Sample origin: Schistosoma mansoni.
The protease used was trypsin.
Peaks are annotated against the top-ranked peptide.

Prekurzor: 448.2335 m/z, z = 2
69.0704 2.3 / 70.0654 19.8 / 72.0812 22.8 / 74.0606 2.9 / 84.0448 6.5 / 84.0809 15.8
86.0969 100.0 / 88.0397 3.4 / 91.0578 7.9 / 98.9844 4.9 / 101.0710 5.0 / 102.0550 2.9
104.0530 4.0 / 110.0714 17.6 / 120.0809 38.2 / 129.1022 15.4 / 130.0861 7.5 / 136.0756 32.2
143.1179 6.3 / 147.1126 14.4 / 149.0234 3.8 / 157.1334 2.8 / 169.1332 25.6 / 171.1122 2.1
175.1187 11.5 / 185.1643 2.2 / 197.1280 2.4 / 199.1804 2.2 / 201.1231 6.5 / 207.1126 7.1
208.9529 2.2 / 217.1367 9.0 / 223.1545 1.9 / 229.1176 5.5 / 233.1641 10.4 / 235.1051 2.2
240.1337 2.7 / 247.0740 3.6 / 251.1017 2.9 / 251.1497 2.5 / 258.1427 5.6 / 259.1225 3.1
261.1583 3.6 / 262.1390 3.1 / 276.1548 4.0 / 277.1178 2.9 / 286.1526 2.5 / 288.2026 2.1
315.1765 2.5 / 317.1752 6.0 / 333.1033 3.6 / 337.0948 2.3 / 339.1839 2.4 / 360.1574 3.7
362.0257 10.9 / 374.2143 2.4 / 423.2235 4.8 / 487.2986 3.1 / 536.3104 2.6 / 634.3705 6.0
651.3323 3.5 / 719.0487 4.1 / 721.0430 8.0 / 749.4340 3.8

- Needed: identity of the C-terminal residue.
  K (lysine).

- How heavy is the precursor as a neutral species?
  The value is 894.452 Da, the product of (m/z − 1.00728) and 2.

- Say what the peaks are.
  86.0969 = immonium L/I; 120.0809 = immonium F; 84.0809 = immonium K-NH3; 129.1022 = y1-H2O; 147.1126 = y1; 217.1367 = a2; 130.0861 = y1-NH3; 84.0448 = immonium E-H2O; 258.1427 = y2-H2O; 423.2235 = y3; 276.1548 = y2; 104.0530 = immonium M; 360.1574 = b3; 651.3323 = y5; 88.0397 = immonium D; 102.0550 = immonium E; 536.3104 = y4

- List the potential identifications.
  - LMDLFEK, almost certain, 99%

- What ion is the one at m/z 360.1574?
  The identity of the m/z 360.1574 peak is b3: the first 3 residues (LMD), charge 1+.

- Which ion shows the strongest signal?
  Peak at m/z 86.0969, assigned immonium L/I: the immonium ion of leucine or isoleucine.

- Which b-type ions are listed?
  b3.